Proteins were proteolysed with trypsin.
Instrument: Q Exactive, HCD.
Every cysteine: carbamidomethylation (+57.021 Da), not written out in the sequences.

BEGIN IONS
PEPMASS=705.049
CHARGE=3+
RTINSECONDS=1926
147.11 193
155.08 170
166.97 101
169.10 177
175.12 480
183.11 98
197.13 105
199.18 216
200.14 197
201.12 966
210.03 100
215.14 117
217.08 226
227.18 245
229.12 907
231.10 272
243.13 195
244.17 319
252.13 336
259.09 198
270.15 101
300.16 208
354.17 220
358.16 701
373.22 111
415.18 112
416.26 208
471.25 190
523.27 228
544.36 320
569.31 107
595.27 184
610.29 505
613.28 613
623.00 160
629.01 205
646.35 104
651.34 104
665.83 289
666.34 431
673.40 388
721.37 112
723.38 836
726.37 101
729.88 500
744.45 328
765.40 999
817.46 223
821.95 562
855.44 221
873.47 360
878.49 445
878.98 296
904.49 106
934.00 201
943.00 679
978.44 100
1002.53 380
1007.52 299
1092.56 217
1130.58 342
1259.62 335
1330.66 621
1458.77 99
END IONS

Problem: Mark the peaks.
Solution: 175.12 y1; 199.18 internal LL-CO; 200.14 internal AK; 201.12 a2; 215.14 internal EL-CO; 227.18 internal LL; 229.12 b2; 231.10 internal EE-CO; 243.13 internal EL; 259.09 internal EE; 358.16 b3; 416.26 y3; 471.25 b4; 544.36 y4; 629.01 y16^3; 665.83 y11^2; 666.34 y11^2+i; 673.40 y5; 721.37 y12-NH3^2; 729.88 y12^2; 765.40 y13^2; 821.95 y14^2; 873.47 y7; 878.49 y15^2; 934.00 y16-H2O^2; 943.00 y16^2; 1002.53 y8; 1007.52 y17^2; 1130.58 y9; 1259.62 y10; 1330.66 y11; 1458.77 y12

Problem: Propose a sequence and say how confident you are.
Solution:
  VEELLAKAEQEEAEKLQR (confidence 0.99)